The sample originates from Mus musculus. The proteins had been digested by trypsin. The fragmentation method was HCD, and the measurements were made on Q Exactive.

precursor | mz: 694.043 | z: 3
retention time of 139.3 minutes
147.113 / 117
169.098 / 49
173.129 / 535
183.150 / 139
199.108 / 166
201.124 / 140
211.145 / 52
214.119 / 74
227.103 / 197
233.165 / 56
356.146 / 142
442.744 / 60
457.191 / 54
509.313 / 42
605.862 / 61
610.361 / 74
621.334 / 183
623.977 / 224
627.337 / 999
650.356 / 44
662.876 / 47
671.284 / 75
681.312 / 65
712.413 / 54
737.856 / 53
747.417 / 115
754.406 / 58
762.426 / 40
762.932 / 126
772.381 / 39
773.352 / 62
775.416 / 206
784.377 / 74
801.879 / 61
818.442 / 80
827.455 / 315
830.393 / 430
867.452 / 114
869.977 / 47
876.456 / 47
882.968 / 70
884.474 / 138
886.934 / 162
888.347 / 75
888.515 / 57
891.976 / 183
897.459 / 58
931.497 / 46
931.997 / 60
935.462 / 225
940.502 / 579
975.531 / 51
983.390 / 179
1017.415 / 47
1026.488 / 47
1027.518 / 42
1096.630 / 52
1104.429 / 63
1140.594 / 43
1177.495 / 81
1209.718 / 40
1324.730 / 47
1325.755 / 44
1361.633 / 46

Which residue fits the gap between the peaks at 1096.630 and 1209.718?
It works out to 113.088, which fits leucine or isoleucine (L/I) (residue mass 113.084).

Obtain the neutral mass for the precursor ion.
2079.107 Da, from (m/z − 1.00728) × 3.

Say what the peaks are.
147.113: y1 +K, 509.313: y4 +SFK, 610.361: y5 +T, 747.417: y6 +H, 884.474: y7 +H, 442.744: y7++, 1096.630: y9 +IV, 1209.718: y10 +L, 662.876: y11++ +D, 712.413: y12++ +V, 762.932: y13++ +T, 827.455: y14++ +E, 891.976: y15++ +E, 940.502: y16++ +P, 627.337: y16+++, 201.124: b2 +SL, 867.452: y7-NH3, 818.442: y14-H2O++, 882.968: y15-H2O++, 931.497: y16-H2O++, 931.997: y16-NH3++, 173.129: a2, 356.146: int PEE, 457.191: int PEET

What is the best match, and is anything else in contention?
1. SLPEETVDLIVHHTSFKK (99%)